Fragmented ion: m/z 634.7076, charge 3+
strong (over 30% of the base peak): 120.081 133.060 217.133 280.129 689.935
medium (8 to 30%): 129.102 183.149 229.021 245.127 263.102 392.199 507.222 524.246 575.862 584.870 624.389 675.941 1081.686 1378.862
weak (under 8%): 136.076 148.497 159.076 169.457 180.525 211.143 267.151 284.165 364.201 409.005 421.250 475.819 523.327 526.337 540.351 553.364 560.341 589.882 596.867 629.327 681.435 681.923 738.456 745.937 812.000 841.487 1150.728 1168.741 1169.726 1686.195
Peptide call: KPLTIKSITVSPIPFFN, probability 90%
Modified residues: none
Molecular formula: C92H148N20O23
Mass error: -0.9 ppm
Share of listed intensity explained: 73%
Bonds covered: 7 of 16
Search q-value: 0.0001
Precursor neutral mass: 1901.101 Da
Order taken from the database: K1-I5, K6-V10, P12-I13
Peak assignments: immonium F 120.081, y1 133.060, internal PL-CO 183.149, internal PL 211.143, internal PF-CO 217.133, internal PF 245.127, y2-NH3 263.102, y2 280.129, internal PFF 392.199, y4-NH3 507.222, y4 524.246, b5 553.364, b11-H2O++ 575.862, b11++ 584.870, b12-H2O++ 624.389, b13-NH3++ 681.435, b13++ 689.935, b14++ 738.456, b15++ 812.000, b10 1081.686, b11-H2O 1150.728, b11 1168.741, b13 1378.862

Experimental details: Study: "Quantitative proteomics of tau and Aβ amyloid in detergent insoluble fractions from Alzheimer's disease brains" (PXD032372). The sample material stems from Homo sapiens. Conditions of this sample: material: frontal cortex; clinical group: Alzheimer's disease. Digest: Lys-N. Fragmentation: HCD; instrument: Orbitrap Eclipse.